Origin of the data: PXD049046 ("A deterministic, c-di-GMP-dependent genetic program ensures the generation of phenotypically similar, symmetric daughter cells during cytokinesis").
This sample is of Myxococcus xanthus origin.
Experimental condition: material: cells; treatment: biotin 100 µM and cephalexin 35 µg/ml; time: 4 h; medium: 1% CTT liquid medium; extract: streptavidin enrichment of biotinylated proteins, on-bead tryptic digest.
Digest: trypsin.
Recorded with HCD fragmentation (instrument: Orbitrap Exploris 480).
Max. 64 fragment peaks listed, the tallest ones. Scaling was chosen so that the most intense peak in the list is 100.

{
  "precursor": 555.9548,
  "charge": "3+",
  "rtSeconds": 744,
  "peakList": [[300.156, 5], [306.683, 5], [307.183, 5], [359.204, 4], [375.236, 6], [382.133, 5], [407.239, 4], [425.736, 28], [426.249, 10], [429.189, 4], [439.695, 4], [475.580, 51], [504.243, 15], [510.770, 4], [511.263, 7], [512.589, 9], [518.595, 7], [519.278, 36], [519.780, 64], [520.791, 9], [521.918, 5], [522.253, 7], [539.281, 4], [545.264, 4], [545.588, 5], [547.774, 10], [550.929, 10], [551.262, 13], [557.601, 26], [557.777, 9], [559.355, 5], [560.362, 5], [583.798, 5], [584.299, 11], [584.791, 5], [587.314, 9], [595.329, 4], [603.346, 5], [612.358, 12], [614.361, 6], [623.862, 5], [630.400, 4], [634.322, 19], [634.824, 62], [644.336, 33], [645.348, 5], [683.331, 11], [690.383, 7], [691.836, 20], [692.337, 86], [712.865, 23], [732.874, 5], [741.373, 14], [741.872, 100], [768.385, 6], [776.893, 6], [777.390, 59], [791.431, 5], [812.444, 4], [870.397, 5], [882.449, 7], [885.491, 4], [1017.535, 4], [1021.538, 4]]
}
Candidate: IAVDTEPQAEPRPSR
Assignment confidence: 99%
Mods: none
Formula: C70H116N22O25
Monoisotopic mass: 1664.8482 Da
Precursor mass error: -3.4 ppm
Share of listed intensity explained: 16%
Order not fixed by the main ion series: P7-Q8, A9-E10, P11-R12, P13-R15
Peak identities: y9 2+ (519.278) | y12 2+ (691.836) | y11 2+ (634.322) | y13 2+ (741.373) | y5 (612.358) | y12-NH3 2+ (683.331) | y14 2+ (776.893) | y14-NH3 2+ (768.385) | y10 2+ (583.798) | y5 2+ (306.683) | y5-NH3 (595.329) | y9-NH3 2+ (510.770) | y7 (812.444) | y3 (359.204)
Apparently also in the isolation window: DEHNRPETSVESLR, charge 3, m/z 556.93; its peaks: y3 (375.236) | y5 (603.346) | y6 (690.383) | y7 (791.431)